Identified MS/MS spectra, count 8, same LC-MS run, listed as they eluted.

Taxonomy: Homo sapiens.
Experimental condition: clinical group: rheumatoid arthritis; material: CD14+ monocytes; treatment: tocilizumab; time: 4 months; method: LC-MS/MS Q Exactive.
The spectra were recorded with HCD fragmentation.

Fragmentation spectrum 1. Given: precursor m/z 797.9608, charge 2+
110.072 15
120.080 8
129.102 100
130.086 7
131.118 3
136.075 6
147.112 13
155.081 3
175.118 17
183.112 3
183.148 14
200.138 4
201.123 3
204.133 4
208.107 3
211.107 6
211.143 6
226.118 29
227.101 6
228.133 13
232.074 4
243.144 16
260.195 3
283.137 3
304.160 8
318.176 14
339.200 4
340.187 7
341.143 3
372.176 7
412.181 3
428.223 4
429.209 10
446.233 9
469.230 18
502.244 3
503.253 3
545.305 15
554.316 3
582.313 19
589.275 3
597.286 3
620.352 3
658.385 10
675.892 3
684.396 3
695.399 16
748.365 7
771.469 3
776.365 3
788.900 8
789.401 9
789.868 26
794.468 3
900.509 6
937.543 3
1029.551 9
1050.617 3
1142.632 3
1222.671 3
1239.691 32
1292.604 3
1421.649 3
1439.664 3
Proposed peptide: LNKPIEEIIVQNGK
Confidence in the match: 0.99
Peak assignments: 147.112 [y1] | 204.133 [y2] | 318.176 [y3] | 446.233 [y4] | 545.305 [y5] | 658.385 [y6] | 771.469 [y7] | 900.509 [y8] | 1029.551 [y9] | 1142.632 [y10] | 1239.691 [y11] | 620.352 [y11^2] | 684.396 [y12^2] | 228.133 [b2] | 695.399 [b6] | 937.543 [b8] | 1050.617 [b9] | 129.102 [y1-H2O] | 130.086 [y1-NH3] | 428.223 [y4-H2O] | 429.209 [y4-NH3] | 1222.671 [y11-NH3] | 211.107 [b2-NH3] | 339.200 [b3-NH3] | 200.138 [a2] | 340.187 [PIE internal] | 372.176 [IEE internal] | 469.230 [PIEE internal] | 582.313 [PIEEI internal]

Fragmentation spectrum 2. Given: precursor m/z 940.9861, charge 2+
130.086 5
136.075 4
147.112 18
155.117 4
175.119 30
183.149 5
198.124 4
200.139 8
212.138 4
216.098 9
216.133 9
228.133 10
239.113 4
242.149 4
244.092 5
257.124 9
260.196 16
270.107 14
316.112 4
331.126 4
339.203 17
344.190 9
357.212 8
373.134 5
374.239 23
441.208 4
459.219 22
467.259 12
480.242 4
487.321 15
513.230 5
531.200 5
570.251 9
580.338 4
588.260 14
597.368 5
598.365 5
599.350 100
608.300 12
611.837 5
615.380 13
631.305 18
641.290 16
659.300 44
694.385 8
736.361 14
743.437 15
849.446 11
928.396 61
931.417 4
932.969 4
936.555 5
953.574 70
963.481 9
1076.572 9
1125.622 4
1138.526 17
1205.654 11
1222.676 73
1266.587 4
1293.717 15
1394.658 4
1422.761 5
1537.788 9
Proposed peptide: KSQDEAPGDPIQQLNLK
Confidence in the match: 0.99
Peak assignments: 147.112 [y1] | 260.196 [y2] | 374.239 [y3] | 487.321 [y4] | 615.380 [y5] | 743.437 [y6] | 953.574 [y8] | 1125.622 [y10] | 1222.676 [y11] | 611.837 [y11^2] | 1293.717 [y12] | 1422.761 [y13] | 1537.788 [y14] | 216.133 [b2] | 344.190 [b3] | 459.219 [b4] | 588.260 [b5] | 659.300 [b6] | 928.396 [b9] | 513.230 [b10^2] | 1138.526 [b11] | 1266.587 [b12] | 1394.658 [b13] | 130.086 [y1-NH3] | 357.212 [y3-NH3] | 936.555 [y8-NH3] | 1205.654 [y11-NH3] | 198.124 [b2-H2O] | 441.208 [b4-H2O] | 570.251 [b5-H2O] | 641.290 [b6-H2O] | 631.305 [a6] | 200.139 [LN-CO internal] | 216.098 [SQ internal] | 228.133 [LN internal] | 242.149 [IQ internal] | 244.092 [QD internal] | 257.124 [QQ internal] | 270.107 [PGD internal] | 316.112 [DEA internal] | 331.126 [SQD internal] | 339.203 [PIQ internal] | 373.134 [QDE internal] | 467.259 [PIQQ internal] | 480.242 [PGDPI internal] | 608.300 [PGDPIQ internal] | 694.385 [PIQQLN internal]

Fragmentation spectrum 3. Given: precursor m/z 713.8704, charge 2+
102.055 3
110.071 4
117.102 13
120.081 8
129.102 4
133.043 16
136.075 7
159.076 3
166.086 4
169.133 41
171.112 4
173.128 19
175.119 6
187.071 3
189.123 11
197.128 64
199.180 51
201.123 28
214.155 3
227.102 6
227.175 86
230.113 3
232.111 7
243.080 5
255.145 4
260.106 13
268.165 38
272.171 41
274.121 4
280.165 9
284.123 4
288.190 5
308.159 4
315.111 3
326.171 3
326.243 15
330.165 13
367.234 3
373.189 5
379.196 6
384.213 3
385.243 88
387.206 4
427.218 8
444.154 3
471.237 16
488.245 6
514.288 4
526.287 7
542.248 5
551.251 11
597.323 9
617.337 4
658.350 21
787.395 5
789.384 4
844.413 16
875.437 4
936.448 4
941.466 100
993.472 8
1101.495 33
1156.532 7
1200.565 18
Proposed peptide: LLVC(cam)PGEGLSEPR
Confidence in the match: 0.99
Peak assignments: 175.119 [y1] | 272.171 [y2] | 488.245 [y4] | 658.350 [y6] | 787.395 [y7] | 844.413 [y8] | 941.466 [y9] | 471.237 [y9^2] | 1101.495 [y10] | 551.251 [y10^2] | 1200.565 [y11] | 227.175 [b2] | 326.243 [b3] | 255.145 [y2-NH3] | 542.248 [y10-H2O^2] | 199.180 [a2] | 159.076 [GE-CO internal] | 171.112 [GL internal] | 173.128 [LS-CO internal] | 187.071 [GE internal] | 201.123 [LS internal] | 227.102 [EP internal] | 232.111 [VC(cam)-CO internal] | 260.106 [VC(cam) internal] | 284.123 [PGE internal] | 315.111 [C(cam)PG internal] | 330.165 [LSE internal] | 373.189 [LVC(cam) internal] | 427.218 [LSEP internal] | 444.154 [C(cam)PGE internal] | 102.055 [imm E] | 133.043 [imm C(cam)]

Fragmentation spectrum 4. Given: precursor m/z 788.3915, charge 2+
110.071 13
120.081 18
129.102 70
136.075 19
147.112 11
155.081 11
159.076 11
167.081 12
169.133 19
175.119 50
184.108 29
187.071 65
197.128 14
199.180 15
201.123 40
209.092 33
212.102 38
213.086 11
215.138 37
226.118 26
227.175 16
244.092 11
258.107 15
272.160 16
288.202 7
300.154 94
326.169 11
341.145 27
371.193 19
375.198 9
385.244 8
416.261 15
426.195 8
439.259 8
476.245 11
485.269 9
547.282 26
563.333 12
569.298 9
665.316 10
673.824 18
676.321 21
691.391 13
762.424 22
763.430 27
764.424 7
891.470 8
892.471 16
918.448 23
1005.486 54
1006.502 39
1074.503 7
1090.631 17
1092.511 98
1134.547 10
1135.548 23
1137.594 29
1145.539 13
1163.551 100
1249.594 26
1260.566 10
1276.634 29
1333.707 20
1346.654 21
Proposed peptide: GELLASSELEATAER
Confidence in the match: 0.99
Peak assignments: 175.119 [y1] | 375.198 [y3] | 476.245 [y4] | 547.282 [y5] | 676.321 [y6] | 918.448 [y8] | 1005.486 [y9] | 1092.511 [y10] | 1163.551 [y11] | 1276.634 [y12] | 187.071 [b2] | 300.154 [b3] | 1074.503 [y10-H2O] | 1145.539 [y11-H2O] | 159.076 [a2] | 272.160 [a3] | 199.180 [LL-CO internal] | 227.175 [LL internal] | 385.244 [LLAS internal]

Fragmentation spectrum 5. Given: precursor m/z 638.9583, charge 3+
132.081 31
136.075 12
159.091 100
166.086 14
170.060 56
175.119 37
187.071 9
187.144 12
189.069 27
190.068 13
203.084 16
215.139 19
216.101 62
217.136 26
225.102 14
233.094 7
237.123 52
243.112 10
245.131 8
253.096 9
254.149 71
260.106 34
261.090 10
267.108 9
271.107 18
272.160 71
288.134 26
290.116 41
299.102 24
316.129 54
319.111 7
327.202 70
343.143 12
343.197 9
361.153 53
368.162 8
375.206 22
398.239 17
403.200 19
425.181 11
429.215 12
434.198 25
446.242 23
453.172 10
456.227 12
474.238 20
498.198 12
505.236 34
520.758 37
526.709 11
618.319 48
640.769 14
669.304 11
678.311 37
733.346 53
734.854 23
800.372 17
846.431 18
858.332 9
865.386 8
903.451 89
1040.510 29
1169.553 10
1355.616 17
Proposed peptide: WEMIGEEHGIDLAGSDR
Confidence in the match: 0.99
Peak assignments: 175.119 [y1] | 434.198 [y4] | 505.236 [y5] | 618.319 [y6] | 733.346 [y7] | 846.431 [y8] | 903.451 [y9] | 1040.510 [y10] | 520.758 [y10^2] | 1169.553 [y11] | 1355.616 [y13] | 678.311 [y13^2] | 734.854 [y14^2] | 800.372 [y15^2] | 316.129 [b2] | 669.304 [y13-H2O^2] | 288.134 [a2] | 453.172 [GEEH internal] | 159.091 [imm W]

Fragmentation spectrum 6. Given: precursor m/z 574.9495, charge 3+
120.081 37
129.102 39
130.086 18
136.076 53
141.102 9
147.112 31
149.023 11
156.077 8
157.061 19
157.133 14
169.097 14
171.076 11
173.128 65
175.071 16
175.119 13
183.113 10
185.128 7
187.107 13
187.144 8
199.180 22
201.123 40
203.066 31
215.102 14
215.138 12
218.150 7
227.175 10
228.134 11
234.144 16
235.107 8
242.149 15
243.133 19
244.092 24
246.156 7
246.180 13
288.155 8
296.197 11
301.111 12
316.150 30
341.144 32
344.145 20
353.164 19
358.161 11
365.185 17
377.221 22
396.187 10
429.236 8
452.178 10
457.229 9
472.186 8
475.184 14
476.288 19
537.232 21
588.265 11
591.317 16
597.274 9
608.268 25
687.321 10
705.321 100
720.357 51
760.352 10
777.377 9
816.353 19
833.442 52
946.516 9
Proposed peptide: SLLNEGYLQPAGDMSK
Confidence in the match: 0.99
Peak assignments: 147.112 [y1] | 234.144 [y2] | 365.185 [y3] | 537.232 [y5] | 608.268 [y6] | 705.321 [y7] | 353.164 [y7^2] | 201.123 [b2] | 777.377 [b7] | 129.102 [y1-H2O] | 130.086 [y1-NH3] | 816.353 [y8-NH3] | 183.113 [b2-H2O] | 296.197 [b3-H2O] | 760.352 [b7-NH3] | 173.128 [a2] | 244.092 [AGD internal] | 301.111 [NEG internal] | 341.144 [PAGD internal] | 472.186 [PAGDM internal] | 136.076 [imm Y]

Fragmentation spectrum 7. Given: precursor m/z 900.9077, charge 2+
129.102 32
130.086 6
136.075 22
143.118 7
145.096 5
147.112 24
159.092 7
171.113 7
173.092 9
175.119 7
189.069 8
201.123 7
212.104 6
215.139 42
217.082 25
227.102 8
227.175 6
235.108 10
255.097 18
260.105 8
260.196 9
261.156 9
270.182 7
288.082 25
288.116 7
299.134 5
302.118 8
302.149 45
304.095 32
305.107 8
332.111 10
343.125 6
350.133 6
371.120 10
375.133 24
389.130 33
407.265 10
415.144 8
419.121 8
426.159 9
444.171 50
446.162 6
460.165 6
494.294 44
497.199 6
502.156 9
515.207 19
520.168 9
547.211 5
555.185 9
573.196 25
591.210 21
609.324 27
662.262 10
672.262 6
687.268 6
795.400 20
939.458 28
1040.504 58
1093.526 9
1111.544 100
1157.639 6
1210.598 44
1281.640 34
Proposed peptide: TDDGMAVATGSWDSFLK
Confidence in the match: 0.99
Peak assignments: 147.112 [y1] | 260.196 [y2] | 407.265 [y3] | 494.294 [y4] | 609.324 [y5] | 795.400 [y6] | 939.458 [y8] | 1040.504 [y9] | 1111.544 [y10] | 1210.598 [y11] | 1281.640 [y12] | 217.082 [b2] | 332.111 [b3] | 389.130 [b4] | 520.168 [b5] | 591.210 [b6] | 129.102 [y1-H2O] | 130.086 [y1-NH3] | 1093.526 [y10-H2O] | 371.120 [b4-H2O] | 502.156 [b5-H2O] | 573.196 [b6-H2O] | 672.262 [b7-H2O] | 143.118 [AV-CO internal] | 145.096 [AT-CO internal] | 171.113 [AV internal] | 173.092 [AT internal] | 189.069 [GM internal] | 235.108 [SF internal] | 260.105 [GMA internal] | 288.082 [DDG internal] | 304.095 [DGM internal] | 350.133 [DSF internal] | 375.133 [DGMA internal] | 419.121 [DDGM internal] | 159.092 [imm W]

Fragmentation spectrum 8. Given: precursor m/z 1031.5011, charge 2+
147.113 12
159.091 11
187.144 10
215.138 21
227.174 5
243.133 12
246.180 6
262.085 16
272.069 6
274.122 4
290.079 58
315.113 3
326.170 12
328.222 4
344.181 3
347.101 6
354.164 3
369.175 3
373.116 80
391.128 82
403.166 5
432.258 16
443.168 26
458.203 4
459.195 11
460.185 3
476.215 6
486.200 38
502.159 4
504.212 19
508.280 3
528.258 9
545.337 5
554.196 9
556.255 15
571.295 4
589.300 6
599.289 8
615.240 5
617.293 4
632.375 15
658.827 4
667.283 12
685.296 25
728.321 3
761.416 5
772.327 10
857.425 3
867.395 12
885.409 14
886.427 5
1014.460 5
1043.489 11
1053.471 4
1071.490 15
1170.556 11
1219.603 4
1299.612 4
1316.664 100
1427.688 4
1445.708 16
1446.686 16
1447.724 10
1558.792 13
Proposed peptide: C(cam)ETLLEPGC(cam)QLESLWVK
Confidence in the match: 0.99
Peak assignments: 147.113 [y1] | 246.180 [y2] | 432.258 [y3] | 545.337 [y4] | 632.375 [y5] | 761.416 [y6] | 1219.603 [y10] | 1316.664 [y11] | 658.827 [y11^2] | 1445.708 [y12] | 1558.792 [y13] | 290.079 [b2] | 391.128 [b3] | 504.212 [b4] | 617.293 [b5] | 1427.688 [y12-H2O] | 272.069 [b2-H2O] | 373.116 [b3-H2O] | 486.200 [b4-H2O] | 599.289 [b5-H2O] | 728.321 [b6-H2O] | 262.085 [a2] | 476.215 [a4] | 589.300 [a5] | 187.144 [TL-CO internal] | 215.138 [TL internal] | 227.174 [LL internal] | 243.133 [LE internal] | 315.113 [PGC(cam) internal] | 326.170 [ETL-H2O internal] | 328.222 [TLL internal] | 344.181 [ETL internal] | 443.168 [PGC(cam)Q internal] | 556.255 [PGC(cam)QL internal] | 685.296 [PGC(cam)QLE internal] | 159.091 [imm W]